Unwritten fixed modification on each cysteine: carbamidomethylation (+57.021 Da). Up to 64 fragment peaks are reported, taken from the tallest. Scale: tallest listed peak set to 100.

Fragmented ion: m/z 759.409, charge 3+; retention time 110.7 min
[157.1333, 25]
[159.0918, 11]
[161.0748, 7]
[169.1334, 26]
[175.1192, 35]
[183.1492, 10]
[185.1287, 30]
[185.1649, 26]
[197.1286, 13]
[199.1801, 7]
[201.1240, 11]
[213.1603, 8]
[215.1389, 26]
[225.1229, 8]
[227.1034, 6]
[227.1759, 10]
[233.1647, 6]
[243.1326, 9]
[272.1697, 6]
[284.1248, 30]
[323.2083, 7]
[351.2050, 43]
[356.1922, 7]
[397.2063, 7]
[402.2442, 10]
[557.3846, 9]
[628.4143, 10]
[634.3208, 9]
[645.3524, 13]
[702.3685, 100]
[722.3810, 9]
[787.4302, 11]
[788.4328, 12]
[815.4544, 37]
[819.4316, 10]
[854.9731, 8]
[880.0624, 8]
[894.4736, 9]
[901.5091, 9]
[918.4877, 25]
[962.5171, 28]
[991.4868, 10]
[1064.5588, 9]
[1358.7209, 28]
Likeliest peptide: ELEPVPPGVPGELFIGGWGVAR
Estimated probability: 90%
PTMs: none
Elemental formula: C107H162N26O29
Backbone bonds with an ion: 10 of 21
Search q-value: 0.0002
Organism: Myxococcus xanthus
Order not shown by the fragments: E1-L2, E3-V5, P6-G8, P10-L13, G17-W18, G19-A21
Assignments:
  159.09 W immonium
  169.13 internal PV-CO
  175.12 y1
  197.13 internal PV
  215.14 a2
  225.12 b2-H2O
  227.10 internal EP
  243.13 b2
  284.12 internal PGE
  351.21 internal VPPG
  397.21 internal PGEL
  402.24 y4
  645.35 y6
  702.37 y7
  815.45 y8
  819.43 b8
  854.97 y17 2+
  918.49 b9
  962.52 y9
  1358.72 y13

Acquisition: Sampled organism(s): Myxococcus xanthus DK 1622. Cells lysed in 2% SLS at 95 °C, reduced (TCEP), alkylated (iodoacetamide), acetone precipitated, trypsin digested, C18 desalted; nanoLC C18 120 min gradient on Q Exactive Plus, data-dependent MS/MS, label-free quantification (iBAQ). Recorded for this sample: strain: DK1622 derivative. Proteolysis was carried out with trypsin.